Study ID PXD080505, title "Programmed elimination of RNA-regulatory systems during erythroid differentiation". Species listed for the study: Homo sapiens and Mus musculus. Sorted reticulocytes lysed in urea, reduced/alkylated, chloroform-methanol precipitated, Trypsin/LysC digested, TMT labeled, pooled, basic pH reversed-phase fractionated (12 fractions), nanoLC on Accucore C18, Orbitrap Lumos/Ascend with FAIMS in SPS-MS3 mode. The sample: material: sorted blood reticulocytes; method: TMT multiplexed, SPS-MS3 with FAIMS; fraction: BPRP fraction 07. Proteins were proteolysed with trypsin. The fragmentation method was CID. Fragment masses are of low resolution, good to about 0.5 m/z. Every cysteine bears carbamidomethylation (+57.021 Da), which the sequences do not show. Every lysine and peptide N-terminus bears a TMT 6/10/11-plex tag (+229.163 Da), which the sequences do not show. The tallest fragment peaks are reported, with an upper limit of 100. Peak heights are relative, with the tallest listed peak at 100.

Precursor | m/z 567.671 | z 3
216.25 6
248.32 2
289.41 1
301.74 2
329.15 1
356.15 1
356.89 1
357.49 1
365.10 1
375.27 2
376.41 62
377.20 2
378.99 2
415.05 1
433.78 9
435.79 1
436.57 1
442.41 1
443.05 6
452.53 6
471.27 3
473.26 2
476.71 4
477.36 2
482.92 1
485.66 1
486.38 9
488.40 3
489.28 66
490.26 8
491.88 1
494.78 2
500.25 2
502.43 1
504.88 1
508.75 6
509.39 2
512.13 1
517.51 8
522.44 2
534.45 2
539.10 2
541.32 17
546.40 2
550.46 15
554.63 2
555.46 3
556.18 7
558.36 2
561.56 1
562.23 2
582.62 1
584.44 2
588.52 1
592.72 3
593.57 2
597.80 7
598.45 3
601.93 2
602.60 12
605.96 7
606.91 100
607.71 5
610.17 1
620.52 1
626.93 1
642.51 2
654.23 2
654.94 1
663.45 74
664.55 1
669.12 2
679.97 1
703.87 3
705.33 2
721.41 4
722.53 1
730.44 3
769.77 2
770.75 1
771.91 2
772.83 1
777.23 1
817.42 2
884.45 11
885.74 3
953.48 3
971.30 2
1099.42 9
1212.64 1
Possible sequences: {"LNYTYSQLLK": "almost certain"}
Bonds covered: 6 of 9
Precursor neutral mass: 1699.991 Da
Order not fixed by the main ion series: L1-T4
Assigned peaks: y1 = 376.41; b5-H2O 2+ = 433.78; y2-H2O = 471.27; b6 2+ = 486.38; y2 = 489.28; y2 isotope = 490.26; y7 2+ or b7-H2O 2+ = 541.32; b7 2+ = 550.46; b8-H2O 2+ = 597.80; y3 = 602.60; b8 2+ = 606.91; b9 2+ = 663.45; b4 = 721.41; b4 isotope = 722.53; y4 = 730.44; b5 = 884.45; b6-H2O = 953.48; b6 = 971.30; b7 = 1099.42